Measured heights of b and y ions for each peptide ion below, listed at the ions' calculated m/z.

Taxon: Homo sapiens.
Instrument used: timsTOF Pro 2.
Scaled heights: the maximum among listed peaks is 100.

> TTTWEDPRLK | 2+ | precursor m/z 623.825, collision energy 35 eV
```
(513.351,100) "y4"
(628.378,34) "y5"
(757.420,64) "y6"
(943.500,44) "y7"
(987.453,31) "b8"
(1044.547,63) "y8"
```

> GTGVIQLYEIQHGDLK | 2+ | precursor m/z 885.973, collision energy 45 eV
```
(260.197,83) "y2"
(315.166,39) "b4"
(375.224,41) "y3"
(428.250,100) "b5"
(432.245,33) "y4"
(556.309,84) "b6"
(569.304,79) "y5"
(669.393,22) "b7"
(697.363,58) "y6"
(810.447,68) "y7"
(832.456,47) "b8"
(939.489,85) "y8"
(961.499,39) "b9"
(1074.583,50) "b10"
(1102.553,61) "y9"
(1202.642,51) "b11"
(1215.637,66) "y10"
(1339.700,17) "b12"
(1343.695,54) "y11"
(1456.779,53) "y12"
```

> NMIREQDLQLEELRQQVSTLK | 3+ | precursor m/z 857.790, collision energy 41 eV
```
(448.277,94) "y4"
(500.748,94) "b8^2+"
(547.345,40) "y5"
(722.412,98) "y12^2+"
(803.462,51) "y7"
(842.983,75) "y14^2+"
(887.404,74) "b7"
(1062.547,66) "b17^2+"
(1128.547,43) "b9"
(1156.587,69) "b19^2+"
(1213.129,100) "b20^2+"
(1499.716,28) "b12"
```

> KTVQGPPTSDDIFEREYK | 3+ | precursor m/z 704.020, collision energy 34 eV
```
(310.176,85) "y2"
(329.218,57) "b3"
(436.219,86) "y6^2+"
(492.761,77) "y7^2+"
(514.298,52) "b5"
(595.320,70) "y4"
(724.362,88) "y5"
(750.354,68) "y12^2+"
(758.370,69) "b14^2+"
(798.881,59) "y13^2+"
(827.391,46) "y14^2+"
(871.431,81) "y6"
(891.421,53) "y15^2+"
(900.942,62) "b16^2+"
(940.955,85) "y16^2+"
(982.473,57) "b17^2+"
(984.515,68) "y7"
(991.479,100) "y17^2+"
(1011.511,64) "b10"
(1126.537,69) "b11"
(1214.569,43) "y9"
```

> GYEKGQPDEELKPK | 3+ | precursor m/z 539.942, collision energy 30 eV
```
(221.092,33) "b2"
(244.166,16) "y2"
(372.261,81) "y3"
(478.258,100) "y8^2+"
(485.345,45) "y4"
(570.798,67) "y10^2+"
(614.387,78) "y5"
(634.846,85) "y11^2+"
(663.310,45) "b6"
(699.367,76) "y12^2+"
(743.430,71) "y6"
(858.457,37) "y7"
(875.389,73) "b8"
(955.509,46) "y8"
(1140.589,50) "y10"
(1246.559,63) "b11"
```

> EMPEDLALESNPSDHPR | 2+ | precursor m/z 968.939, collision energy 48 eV
```
(708.342,100) "y6"
(786.334,37) "b7"
(822.385,27) "y7"
(909.417,34) "y8"
(1151.544,56) "y10"
(1528.647,38) "b14"
```

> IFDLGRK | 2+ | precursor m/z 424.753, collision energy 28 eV
```
(261.160,19) "b2"
(303.214,17) "y2"
(360.235,38) "y3"
(376.187,9) "b3"
(473.319,48) "y4"
(588.346,99) "y5"
(702.393,10) "b6"
(735.415,100) "y6"
```

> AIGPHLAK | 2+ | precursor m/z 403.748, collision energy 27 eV
```
(218.150,21) "y2"
(331.234,18) "y3"
(468.293,58) "y4"
(476.262,31) "b5"
(565.346,33) "y5"
(622.367,100) "y6"
(660.383,21) "b7"
(735.451,25) "y7"
```

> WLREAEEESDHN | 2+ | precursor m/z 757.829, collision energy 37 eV
```
(385.147,65) "y3"
(456.272,76) "b3"
(472.179,55) "y4"
(601.221,100) "y5"
(914.437,57) "b7"
(1245.538,60) "b10"
```

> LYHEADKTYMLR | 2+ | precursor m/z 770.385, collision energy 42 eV
```
(414.214,44) "b3"
(419.243,45) "y3"
(543.256,87) "b4"
(582.307,37) "y4"
(614.293,100) "b5"
(683.354,50) "y5"
(729.320,42) "b6"
(811.449,8) "y6"
(857.415,44) "b7"
(926.476,51) "y7"
(958.463,33) "b8"
(997.514,64) "y8"
(1121.526,19) "b9"
(1126.556,100) "y9"
(1252.567,16) "b10"
(1263.615,20) "y10"
(1365.651,15) "b11"
```

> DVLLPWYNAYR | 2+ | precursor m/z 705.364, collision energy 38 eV
```
(215.103,46) "b2"
(328.187,64) "b3"
(338.182,9) "y2"
(409.219,26) "y3"
(441.271,26) "b4"
(523.262,23) "y4"
(686.326,26) "y5"
(872.405,26) "y6"
(969.458,100) "y7"
(1001.509,11) "b8"
(1082.542,30) "y8"
(1195.626,16) "y9"
```